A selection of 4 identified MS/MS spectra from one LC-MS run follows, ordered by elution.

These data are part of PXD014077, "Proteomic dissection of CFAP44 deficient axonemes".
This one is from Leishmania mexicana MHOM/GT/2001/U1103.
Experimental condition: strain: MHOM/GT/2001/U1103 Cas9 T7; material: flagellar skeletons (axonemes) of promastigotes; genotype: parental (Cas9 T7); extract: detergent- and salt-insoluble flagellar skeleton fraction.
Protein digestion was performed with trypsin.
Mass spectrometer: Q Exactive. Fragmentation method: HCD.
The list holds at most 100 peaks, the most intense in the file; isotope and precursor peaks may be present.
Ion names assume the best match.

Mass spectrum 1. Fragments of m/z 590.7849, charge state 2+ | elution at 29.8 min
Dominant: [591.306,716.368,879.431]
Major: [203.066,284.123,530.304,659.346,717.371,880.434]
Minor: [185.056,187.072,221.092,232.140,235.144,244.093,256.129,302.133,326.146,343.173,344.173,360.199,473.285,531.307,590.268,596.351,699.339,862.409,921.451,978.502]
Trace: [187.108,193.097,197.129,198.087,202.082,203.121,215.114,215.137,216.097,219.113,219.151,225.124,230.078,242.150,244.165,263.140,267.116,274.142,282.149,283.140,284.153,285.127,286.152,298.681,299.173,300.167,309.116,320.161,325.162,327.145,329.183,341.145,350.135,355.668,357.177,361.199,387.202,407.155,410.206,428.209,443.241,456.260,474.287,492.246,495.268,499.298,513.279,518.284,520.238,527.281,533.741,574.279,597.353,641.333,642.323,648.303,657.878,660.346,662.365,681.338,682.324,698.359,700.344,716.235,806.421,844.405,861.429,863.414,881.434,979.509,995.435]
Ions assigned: 185.056 b2-H2O, 187.072 int GE, 187.108 int SV, 193.097 int YG-CO, 203.066 b2, 215.114 y2-NH3, 221.092 int YG, 232.140 y2, 235.144 int VY-CO, 242.150 int LQ, 244.093 int GEG, 263.140 int VY, 274.142 a3, 284.123 b3-H2O, 285.127 b3-H2O iso1, 299.173 int GLQ, 302.133 b3, 320.161 int VYG, 343.173 y3-NH3, 350.135 int YGE, 357.177 int GEGL, 360.199 y3, 361.199 y3 iso1, 407.155 int YGEG, 456.260 y4-NH3, 473.285 y4, 474.287 y4 iso1, 513.279 y5-NH3, 530.304 y5, 531.307 y5 iso1, 641.333 y6-H2O, 642.323 y6-NH3, 659.346 y6, 660.346 y6 iso1, 698.359 y7-H2O, 699.339 y7-NH3, 700.344 y7-NH3 iso1, 716.368 y7, 717.371 y7 iso1, 861.429 y8-H2O, 862.409 y8-NH3, 863.414 y8-NH3 iso1, 879.431 y8, 880.434 y8 iso1, 881.434 y8 iso2, 978.502 y9, 979.509 y9 iso1
Assignment: DSVYGEGLQGR - confident, 99%
Molecular formula: C49H77N15O19
Bond coverage: 8 of 10
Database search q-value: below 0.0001
Residues the ladder does not order: D1-S2, G10-R11

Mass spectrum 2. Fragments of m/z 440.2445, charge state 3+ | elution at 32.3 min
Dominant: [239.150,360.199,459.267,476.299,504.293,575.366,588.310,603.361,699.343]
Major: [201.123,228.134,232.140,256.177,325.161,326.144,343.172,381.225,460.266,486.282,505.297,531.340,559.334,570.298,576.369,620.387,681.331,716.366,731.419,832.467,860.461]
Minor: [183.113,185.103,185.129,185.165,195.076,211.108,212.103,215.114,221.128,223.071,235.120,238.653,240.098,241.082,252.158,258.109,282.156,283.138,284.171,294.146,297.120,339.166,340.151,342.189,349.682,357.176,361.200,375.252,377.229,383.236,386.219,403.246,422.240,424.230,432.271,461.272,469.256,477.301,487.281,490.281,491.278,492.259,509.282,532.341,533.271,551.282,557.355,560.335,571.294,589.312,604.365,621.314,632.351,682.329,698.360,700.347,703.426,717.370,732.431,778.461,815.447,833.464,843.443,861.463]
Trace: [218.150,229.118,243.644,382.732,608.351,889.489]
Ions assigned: 183.113 int TV-H2O, 201.123 int TV, 211.108 int EV-H2O, 215.114 y2-NH3, 228.134 int VQ, 229.118 int EV, 232.140 y2, 239.150 b2-NH3, 240.098 int QE-H2O, 243.644 b4-H2O^2+, 256.177 b2, 258.109 int QE, 339.166 int VQE-H2O, 342.189 y3-H2O, 343.172 y3-NH3, 349.682 y6-H2O^2+, 357.176 int VQE, 360.199 y3, 361.200 y3 iso1, 375.252 a3, 386.219 b3-NH3, 403.246 b3, 459.267 y4, 476.299 a4, 477.301 a4 iso1, 486.282 b4-H2O, 487.281 b4-H2O iso1, 504.293 b4, 505.297 b4 iso1, 570.298 y5-H2O, 575.366 a5, 576.369 a5 iso1, 588.310 y5, 589.312 y5 iso1, 603.361 b5, 604.365 b5 iso1, 698.360 y6-H2O, 699.343 y6-NH3, 700.347 y6-NH3 iso1, 703.426 a6, 716.366 y6, 717.370 y6 iso1, 731.419 b6, 832.467 a7, 833.464 a7 iso1, 843.443 b7-NH3, 860.461 b7, 861.463 b7 iso1
Assignment: VRFTVQEVQGR - confident, 99%
Molecular formula: C57H95N19O17
Bond coverage: 8 of 10
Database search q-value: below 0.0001
Residues the ladder does not order: V1-R2, G10-R11
Likely interfering peptide: ALVEQGLVQPHK/3 at m/z 440.26, with 185.129 b2, 284.171 y2, 381.225 y3, 509.282 y4, 608.351 y5, 778.461 y7

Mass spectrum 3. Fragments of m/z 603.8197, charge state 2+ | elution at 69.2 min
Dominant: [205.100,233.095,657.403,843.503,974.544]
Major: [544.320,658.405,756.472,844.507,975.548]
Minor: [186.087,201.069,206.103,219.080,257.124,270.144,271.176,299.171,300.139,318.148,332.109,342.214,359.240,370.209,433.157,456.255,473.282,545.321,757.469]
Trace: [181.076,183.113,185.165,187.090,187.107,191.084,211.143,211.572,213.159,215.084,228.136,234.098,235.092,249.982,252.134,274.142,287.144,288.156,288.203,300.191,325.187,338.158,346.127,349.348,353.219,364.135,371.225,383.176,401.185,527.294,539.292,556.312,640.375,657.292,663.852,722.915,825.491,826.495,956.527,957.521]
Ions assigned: 185.165 int VL-CO, 186.087 int AN, 187.107 int SV, 191.084 int MS-CO, 201.069 int MS-H2O, 205.100 a2, 206.103 a2 iso1, 213.159 int VL, 215.084 b2-H2O, 219.080 int MS, 233.095 b2, 234.098 b2 iso1, 257.124 int ANA, 271.176 y2-NH3, 288.203 y2, 299.171 int LAN, 300.139 int MSV-H2O, 300.191 int SVL, 318.148 int MSV, 342.214 y3-NH3, 346.127 b3-H2O, 359.240 y3, 364.135 b3, 370.209 int LANA, 433.157 b4-H2O, 456.255 y4-NH3, 473.282 y4, 527.294 y5-NH3, 544.320 y5, 545.321 y5 iso1, 640.375 y6-NH3, 657.403 y6, 658.405 y6 iso1, 756.472 y7, 757.469 y7 iso1, 825.491 y8-H2O, 843.503 y8, 844.507 y8 iso1, 956.527 y9-H2O, 957.521 y9-H2O iso1, 974.544 y9, 975.548 y9 iso1
Assignment: TMMSVLANALR - confident, 99%
Molecular formula: C50H91N15O15S2
Bond coverage: 8 of 10
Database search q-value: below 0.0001
Residues the ladder does not order: T1-M2, L10-R11

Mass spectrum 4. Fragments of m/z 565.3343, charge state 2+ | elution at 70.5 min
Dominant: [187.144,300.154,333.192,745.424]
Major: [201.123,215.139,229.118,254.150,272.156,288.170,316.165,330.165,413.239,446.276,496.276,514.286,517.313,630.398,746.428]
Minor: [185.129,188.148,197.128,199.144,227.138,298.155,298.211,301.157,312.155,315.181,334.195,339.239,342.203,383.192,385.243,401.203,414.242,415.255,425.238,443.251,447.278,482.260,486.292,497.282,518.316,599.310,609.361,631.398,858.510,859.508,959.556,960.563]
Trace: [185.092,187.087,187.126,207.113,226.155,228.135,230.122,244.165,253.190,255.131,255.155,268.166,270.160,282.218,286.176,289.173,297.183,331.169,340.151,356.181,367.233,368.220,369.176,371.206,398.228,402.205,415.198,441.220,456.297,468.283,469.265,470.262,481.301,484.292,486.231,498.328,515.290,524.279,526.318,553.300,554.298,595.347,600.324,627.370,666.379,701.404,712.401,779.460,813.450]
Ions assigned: 244.165 a3, 254.150 b3-H2O, 255.155 b3-H2O iso1, 298.211 int IAL, 300.154 int DIA, 301.157 int DIA iso1, 312.155 int TID-H2O, 315.181 y2-H2O, 316.165 y2-NH3, 330.165 int TID, 331.169 int TID iso1, 333.192 y2, 334.195 y2 iso1, 342.203 int IDI, 367.233 b4-H2O, 371.206 int ALW, 385.243 b4, 413.239 int IDIA, 414.242 int IDIA iso1, 443.251 int ITID, 446.276 y3, 447.278 y3 iso1, 482.260 b5-H2O, 484.292 int IALW, 517.313 y4, 518.316 y4 iso1, 595.347 b6-H2O, 630.398 y5, 631.398 y5 iso1, 666.379 b7-H2O, 745.424 y6, 746.428 y6 iso1, 779.460 b8-H2O, 858.510 y7, 859.508 y7 iso1, 959.556 y8, 960.563 y8 iso1
Assignment: GITIDIALWK - confident, 99%
Molecular formula: C54H88N12O14
Bond coverage: 7 of 9
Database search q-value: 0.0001
Residues the ladder does not order: G1-I2, W9-K10